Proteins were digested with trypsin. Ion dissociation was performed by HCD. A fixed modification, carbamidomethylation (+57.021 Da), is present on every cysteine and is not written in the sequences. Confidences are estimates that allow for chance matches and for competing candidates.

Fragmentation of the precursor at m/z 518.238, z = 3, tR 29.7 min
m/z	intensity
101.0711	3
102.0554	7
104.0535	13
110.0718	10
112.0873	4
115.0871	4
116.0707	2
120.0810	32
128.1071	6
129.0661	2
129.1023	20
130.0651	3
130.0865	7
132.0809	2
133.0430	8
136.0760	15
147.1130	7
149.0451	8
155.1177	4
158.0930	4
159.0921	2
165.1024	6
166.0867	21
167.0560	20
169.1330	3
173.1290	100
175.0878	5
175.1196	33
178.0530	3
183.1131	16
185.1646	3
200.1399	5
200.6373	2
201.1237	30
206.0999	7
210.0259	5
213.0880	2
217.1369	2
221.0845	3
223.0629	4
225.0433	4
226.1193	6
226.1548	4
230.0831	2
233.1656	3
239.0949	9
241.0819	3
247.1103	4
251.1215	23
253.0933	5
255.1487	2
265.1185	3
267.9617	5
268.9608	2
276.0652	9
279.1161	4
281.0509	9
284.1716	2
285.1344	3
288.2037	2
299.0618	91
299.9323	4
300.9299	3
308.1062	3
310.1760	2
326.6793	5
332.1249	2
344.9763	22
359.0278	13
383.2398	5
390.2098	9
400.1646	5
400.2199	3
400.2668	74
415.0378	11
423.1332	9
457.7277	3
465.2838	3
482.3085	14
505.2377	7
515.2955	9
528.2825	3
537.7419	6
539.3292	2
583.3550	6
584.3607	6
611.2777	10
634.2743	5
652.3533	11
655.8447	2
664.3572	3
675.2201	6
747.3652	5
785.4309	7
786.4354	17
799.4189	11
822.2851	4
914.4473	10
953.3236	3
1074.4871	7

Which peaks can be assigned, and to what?
175.12 -> y1 +R | 400.27 -> y3 +PK | 200.64 -> y3(2+) | 515.30 -> y4 +D | 652.35 -> y5 +H | 326.68 -> y5(2+) | 799.42 -> y6 +F | 400.22 -> y6(2+) | 914.45 -> y7 +D | 457.73 -> y7(2+) | 1074.49 -> y8 +C | 537.74 -> y8(2+) | 611.28 -> y9(2+) +F | 201.12 -> b2 +SL | 158.09 -> y1-NH3 | 383.24 -> y3-NH3 | 183.11 -> b2-H2O | 173.13 -> a2 | 213.09 -> int DP | 226.15 -> int PK | 251.12 -> int MF-CO | 253.09 -> int HD | 276.07 -> int CD | 279.12 -> int MF | 285.13 -> int FH | 308.11 -> int FC | 400.16 -> int DFH | 423.13 -> int FCD | 104.05 -> imm M | 110.07 -> imm H | 112.09 -> imm R-NH3 | 120.08 -> imm F | 133.04 -> imm C(cam)

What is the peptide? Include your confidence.
SLMFCDFHDPKR - 0.99